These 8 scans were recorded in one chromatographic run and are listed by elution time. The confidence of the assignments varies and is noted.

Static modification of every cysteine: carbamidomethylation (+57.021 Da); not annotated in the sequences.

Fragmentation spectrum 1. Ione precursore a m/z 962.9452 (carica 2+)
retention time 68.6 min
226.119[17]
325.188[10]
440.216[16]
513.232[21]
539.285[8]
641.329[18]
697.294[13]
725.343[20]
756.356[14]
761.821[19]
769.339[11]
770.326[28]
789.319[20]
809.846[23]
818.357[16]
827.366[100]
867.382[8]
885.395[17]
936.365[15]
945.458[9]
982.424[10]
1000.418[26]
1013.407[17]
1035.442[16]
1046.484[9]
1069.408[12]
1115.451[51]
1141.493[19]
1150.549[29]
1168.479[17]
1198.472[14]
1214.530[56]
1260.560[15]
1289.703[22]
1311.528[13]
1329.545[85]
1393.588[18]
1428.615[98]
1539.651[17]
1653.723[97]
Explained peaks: 513.232 -> y4 | 641.329 -> y5 | 756.356 -> y6 | 885.395 -> y7 | 1000.418 -> y8 | 1115.451 -> y9 | 1214.530 -> y10 | 1329.545 -> y11 | 1428.615 -> y12 | 1653.723 -> y14 | 827.366 -> y14^2+ | 867.382 -> y7-H2O | 982.424 -> y8-H2O | 1311.528 -> y11-H2O | 1539.651 -> y13-NH3 | 770.326 -> y13-NH3^2+ | 818.357 -> y14-H2O^2+ | 226.119 -> int(PQ) | 325.188 -> int(VPQ) | 440.216 -> int(PQVD) | 539.285 -> int(PQVDV)
Peptide call: TAVPQVDVDDEDKHDEL [very strong, 99%]
Molecular formula: C80H125N21O34
Protein match: Calcium-binding protein TgpCaBP (TGRH88_074190, A0A7J6K452)
Species: Toxoplasma gondii
Precursor neutral mass: 1923.876 Da

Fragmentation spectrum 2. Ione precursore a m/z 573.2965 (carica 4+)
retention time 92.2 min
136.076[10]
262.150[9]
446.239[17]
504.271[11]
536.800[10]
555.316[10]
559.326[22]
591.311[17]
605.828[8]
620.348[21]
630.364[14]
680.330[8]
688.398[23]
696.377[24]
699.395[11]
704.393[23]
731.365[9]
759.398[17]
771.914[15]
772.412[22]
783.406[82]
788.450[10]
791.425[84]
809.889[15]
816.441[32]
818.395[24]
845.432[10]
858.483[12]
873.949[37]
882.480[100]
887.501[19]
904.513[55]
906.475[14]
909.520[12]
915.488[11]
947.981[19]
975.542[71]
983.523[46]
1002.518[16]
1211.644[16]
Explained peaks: 446.239 -> y4 | 559.326 -> y5 | 731.365 -> y7 | 818.395 -> y8 | 845.432 -> y16^2+ | 873.949 -> y17^2+ | 680.330 -> b7-H2O
Peptide call: LPADFGPEVRPHGVSGDLAEAR [strong, 90%]
Molecular formula: C100H156N30O32
Protein match: Uncharacterized protein (BN1205_039180, V4YMM4)
Species: Toxoplasma gondii
Precursor neutral mass: 2289.157 Da

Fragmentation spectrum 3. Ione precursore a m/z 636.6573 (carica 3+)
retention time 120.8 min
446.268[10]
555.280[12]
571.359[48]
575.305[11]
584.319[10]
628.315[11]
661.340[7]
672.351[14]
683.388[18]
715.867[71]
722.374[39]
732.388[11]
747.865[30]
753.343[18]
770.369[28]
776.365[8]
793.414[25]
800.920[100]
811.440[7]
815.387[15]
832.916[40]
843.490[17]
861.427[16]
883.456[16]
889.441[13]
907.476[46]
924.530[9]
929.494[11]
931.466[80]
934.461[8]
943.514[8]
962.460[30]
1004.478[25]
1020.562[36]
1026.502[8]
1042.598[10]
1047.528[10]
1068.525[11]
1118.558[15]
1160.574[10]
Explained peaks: 747.865 -> y13^2+ | 832.916 -> y15^2+ | 715.867 -> y13-CH4SO^2+ | 800.920 -> y15-CH4SO^2+ | 1160.574 -> b12-H2O
Peptide call: SGVGISSM(ox)GVMRPDLVMR [very weak, 25%]; SGVGISSMGVM(ox)RPDLVMR [very weak, 15%]; SGVGISSMGVMRPDLVM(ox)R [very weak, 15%]
The site of the modification is ambiguous.
Precursor neutral mass: 1906.950 Da
Another precursor seems to contribute: KDDPVTNLNNAFEVAEK, charge 3, m/z 635.32; its peaks: 555.280 -> b5 | 575.305 -> y5 | 722.374 -> y6 | 770.369 -> b7 | 793.414 -> y7 | 883.456 -> b8

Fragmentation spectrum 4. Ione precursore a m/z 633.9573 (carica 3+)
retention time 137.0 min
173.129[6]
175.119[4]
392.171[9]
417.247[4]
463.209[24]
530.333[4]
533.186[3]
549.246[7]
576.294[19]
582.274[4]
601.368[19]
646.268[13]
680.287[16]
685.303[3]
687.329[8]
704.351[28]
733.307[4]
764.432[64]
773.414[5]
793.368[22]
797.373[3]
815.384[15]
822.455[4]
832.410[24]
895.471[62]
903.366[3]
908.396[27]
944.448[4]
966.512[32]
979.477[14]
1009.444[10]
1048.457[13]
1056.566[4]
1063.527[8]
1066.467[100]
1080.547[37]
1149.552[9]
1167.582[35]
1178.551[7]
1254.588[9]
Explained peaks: 175.119 -> y1 | 392.171 -> y3 | 463.209 -> y4 | 576.294 -> y5 | 704.351 -> y6 | 832.410 -> y7 | 979.477 -> y8 | 1254.588 -> y11 | 533.186 -> b5 | 646.268 -> b6 | 733.307 -> b7 | 687.329 -> y6-NH3 | 815.384 -> y7-NH3 | 1149.552 -> y10-H2O | 582.274 -> b6-CH4SO | 903.366 -> b9-H2O
Peptide call: AM(ox)CPGISSTFQQLAGCR [very strong, 99%]
Molecular formula: C77H126N24O26S3
Protein match: Pyrophosphate--fructose 6-phosphate 1-phosphotransferase (BN1205_067980, B9Q857)
Species: Toxoplasma gondii
Precursor neutral mass: 1898.850 Da
Another precursor seems to contribute: SLGTDLMNEMR, charge 2, m/z 633.80; its peaks: 549.246 -> y4 | 680.287 -> y5 | 793.368 -> y6 | 908.396 -> y7 | 1009.444 -> y8 | 1066.467 -> y9

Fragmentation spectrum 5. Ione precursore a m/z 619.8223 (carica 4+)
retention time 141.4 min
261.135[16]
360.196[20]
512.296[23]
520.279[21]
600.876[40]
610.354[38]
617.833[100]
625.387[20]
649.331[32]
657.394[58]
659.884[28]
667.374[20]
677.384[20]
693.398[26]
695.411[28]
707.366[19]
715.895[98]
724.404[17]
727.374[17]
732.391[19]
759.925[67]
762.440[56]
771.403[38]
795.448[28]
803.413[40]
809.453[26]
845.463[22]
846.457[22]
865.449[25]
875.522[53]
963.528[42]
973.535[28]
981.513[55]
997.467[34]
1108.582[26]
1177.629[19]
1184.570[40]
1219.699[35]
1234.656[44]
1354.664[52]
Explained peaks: 512.296 -> y4 | 625.387 -> y5 | 762.440 -> y6 | 875.522 -> y7 | 1219.699 -> y10 | 610.354 -> y10^2+ | 659.884 -> y11^2+ | 724.404 -> y12^2+ | 759.925 -> y13^2+ | 795.448 -> y14^2+ | 707.366 -> y19^3+ | 715.895 -> y12-NH3^2+ | 1108.582 -> y20-NH3^2+
Peptide call: QDLPNAM(ox)TAAEVTDKLHLHSIR [strong, 90%]
Molecular formula: C105H174N32O35S
Protein match: ADP-ribosylation factor (BN1205_055320, V5B319)
Species: Toxoplasma gondii
Precursor neutral mass: 2475.260 Da

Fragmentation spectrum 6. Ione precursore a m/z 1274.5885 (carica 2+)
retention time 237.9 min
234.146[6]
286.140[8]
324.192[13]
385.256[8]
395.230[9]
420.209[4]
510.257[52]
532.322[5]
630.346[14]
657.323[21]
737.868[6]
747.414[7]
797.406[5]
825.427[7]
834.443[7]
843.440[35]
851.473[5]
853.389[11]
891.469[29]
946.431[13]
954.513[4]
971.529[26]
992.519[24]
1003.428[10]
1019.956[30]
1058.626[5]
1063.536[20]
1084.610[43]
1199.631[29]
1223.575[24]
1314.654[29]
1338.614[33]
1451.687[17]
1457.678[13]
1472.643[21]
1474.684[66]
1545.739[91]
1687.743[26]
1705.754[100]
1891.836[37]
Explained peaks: 234.146 -> y2 | 420.209 -> y4 | 630.346 -> y6 | 971.529 -> y9 | 1084.610 -> y10 | 1199.631 -> y11 | 1314.654 -> y12 | 1474.684 -> y13 | 1545.739 -> y14 | 1705.754 -> y15 | 853.389 -> y15^2+ | 1891.836 -> y16 | 946.431 -> y16^2+ | 1019.956 -> y17^2+ | 324.192 -> b3 | 395.230 -> b4 | 510.257 -> b5 | 657.323 -> b6 | 1003.428 -> b8 | 954.513 -> y9-NH3 | 1457.678 -> y13-NH3 | 1687.743 -> y15-H2O | 286.140 -> int(VAD)
Peptide call: (pyro)-QLVADFWCACDDIQGRPIADSK [very strong, 99%]
Molecular formula: C110H166N30O36S2
Protein match: Elongation factor 1-gamma, putative (BN1205_007630, B9Q2T3)
Species: Toxoplasma gondii
Precursor neutral mass: 2547.162 Da
Another precursor seems to contribute: LLFSTYLGEGPEANSCSSGPDSTLDCATGSSQFPIR, charge 3, m/z 1274.59; its peaks: 385.256 -> y3 | 532.322 -> y4 | 747.414 -> y6 | 834.443 -> y7 | 891.469 -> y8 | 992.519 -> y9 | 1338.614 -> y12 | 1451.687 -> y13

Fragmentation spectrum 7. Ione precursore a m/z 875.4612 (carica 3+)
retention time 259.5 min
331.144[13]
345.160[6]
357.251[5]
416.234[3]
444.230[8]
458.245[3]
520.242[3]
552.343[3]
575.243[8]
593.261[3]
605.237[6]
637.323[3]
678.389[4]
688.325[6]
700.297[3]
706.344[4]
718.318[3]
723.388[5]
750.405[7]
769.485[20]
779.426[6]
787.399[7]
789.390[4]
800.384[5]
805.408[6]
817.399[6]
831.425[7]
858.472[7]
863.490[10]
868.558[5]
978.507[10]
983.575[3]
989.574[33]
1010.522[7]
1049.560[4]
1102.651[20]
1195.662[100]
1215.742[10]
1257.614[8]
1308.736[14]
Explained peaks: 357.251 -> y3 | 678.389 -> y6 | 779.426 -> y7 | 989.574 -> y9 | 1102.651 -> y10 | 1215.742 -> y11 | 593.261 -> b5 | 706.344 -> b6 | 805.408 -> b7 | 858.472 -> y8-H2O | 1195.662 -> y21-H2O^2+ | 575.243 -> b5-H2O | 688.325 -> b6-H2O | 787.399 -> b7-H2O | 520.242 -> int(PTSFS)
Peptide call: ESVNYLVSQQNM(ox)LLIPTSFSPLK [strong, 90%]
Molecular formula: C118H190N28O37S
Protein match: Protein NipSnap homolog 3A (NIPSNAP3A, Q9UFN0)
Species: Homo sapiens
Precursor neutral mass: 2623.362 Da

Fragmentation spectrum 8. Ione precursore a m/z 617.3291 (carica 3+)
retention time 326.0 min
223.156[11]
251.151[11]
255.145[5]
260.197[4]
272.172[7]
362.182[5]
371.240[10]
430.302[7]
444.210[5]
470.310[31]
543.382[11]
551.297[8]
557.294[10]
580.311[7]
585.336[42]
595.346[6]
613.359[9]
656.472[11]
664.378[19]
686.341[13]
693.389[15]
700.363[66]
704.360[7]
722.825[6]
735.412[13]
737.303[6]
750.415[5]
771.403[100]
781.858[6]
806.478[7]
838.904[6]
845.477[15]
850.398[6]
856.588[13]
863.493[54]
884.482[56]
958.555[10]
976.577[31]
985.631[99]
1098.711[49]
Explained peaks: 272.172 -> y2 | 371.240 -> y3 | 470.310 -> y4 | 585.336 -> y5 | 700.363 -> y6 | 771.403 -> y7 | 884.482 -> y8 | 444.210 -> b4 | 557.294 -> b5 | 704.360 -> b6 | 255.145 -> y2-NH3 | 850.398 -> b7-NH3
Peptide call: LSENLFYVLADDVVPR [very strong, 99%]
Molecular formula: C85H132N20O26
Protein match: Putative splicing factor 3b, subunit 3 (BN1205_024620, B9PGZ9)
Species: Toxoplasma gondii
Precursor neutral mass: 1848.965 Da

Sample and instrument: Organisms in this study: Homo sapiens and Toxoplasma gondii RH. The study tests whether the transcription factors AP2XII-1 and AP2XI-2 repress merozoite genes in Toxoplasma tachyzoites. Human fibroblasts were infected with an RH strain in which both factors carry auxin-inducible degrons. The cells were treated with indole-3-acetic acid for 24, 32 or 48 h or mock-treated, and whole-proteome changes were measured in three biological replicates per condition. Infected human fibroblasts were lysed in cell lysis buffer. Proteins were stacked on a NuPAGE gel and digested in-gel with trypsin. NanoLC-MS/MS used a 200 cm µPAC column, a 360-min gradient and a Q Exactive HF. Conditions of this sample: strain: RH AP2XII-1 mAID / AP2XI-2 mAID; material: infected human foreskin fibroblast cells; genotype: AP2XII-1 and AP2XI-2 conditional double knockdown (auxin-inducible degron); treatment: indole-3-acetic acid (AP2 depletion); time: 48 h; medium: DMEM with 10% fetal bovine serum. Digestion enzyme: trypsin. Acquired on Q Exactive HF.